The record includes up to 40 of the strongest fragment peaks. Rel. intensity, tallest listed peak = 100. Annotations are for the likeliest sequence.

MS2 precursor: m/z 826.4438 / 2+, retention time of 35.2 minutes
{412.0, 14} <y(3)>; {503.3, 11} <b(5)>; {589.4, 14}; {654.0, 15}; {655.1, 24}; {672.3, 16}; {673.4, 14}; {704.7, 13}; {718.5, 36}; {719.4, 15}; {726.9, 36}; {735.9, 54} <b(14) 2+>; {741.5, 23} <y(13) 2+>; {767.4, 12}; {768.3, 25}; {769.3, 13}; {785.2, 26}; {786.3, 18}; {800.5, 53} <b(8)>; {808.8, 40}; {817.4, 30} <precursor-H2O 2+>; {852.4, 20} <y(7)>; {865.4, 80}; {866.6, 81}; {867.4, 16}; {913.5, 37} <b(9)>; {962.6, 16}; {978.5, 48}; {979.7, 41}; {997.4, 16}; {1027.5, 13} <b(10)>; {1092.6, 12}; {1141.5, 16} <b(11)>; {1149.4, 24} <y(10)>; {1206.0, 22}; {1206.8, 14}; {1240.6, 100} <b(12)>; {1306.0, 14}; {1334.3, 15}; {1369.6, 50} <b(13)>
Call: GLFGKPTVLNNVETY
Conf.: 99%
Molecular formula: C76H118N18O23
Calculated mass: 1650.8617 Da
Share of listed intensity explained: 39%
Cleavages seen: 9 of 14
Precursor neutral mass: 1650.873 Da
Specificity: one end was not made by the enzyme

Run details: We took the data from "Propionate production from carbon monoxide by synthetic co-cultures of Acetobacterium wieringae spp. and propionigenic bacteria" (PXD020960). Organisms in this study: Acetobacterium wieringae and Anaerotignum neopropionicum DSM 3847. Recorded for this sample: strain: Acetobacterium wieringae strain JM + Anaerotignum neopropionicum DSM 3847; material: cell pellet; treatment: carbon monoxide with 20 mM acetate; medium: basal medium with 1 mM formate, 0.1 g/L yeast extract, 20 mM acetate, CO/N2/CO2 (50:30:20) headspace; time: day 4; extract: SDS lysate, in-gel trypsin digest; fraction: gel slice 2. The protein sample was treated with trypsin for digestion. The measurements used LTQ Orbitrap as the mass spectrometer and CID for fragmentation. Low-resolution MS/MS; allow 0.5 m/z on fragment masses.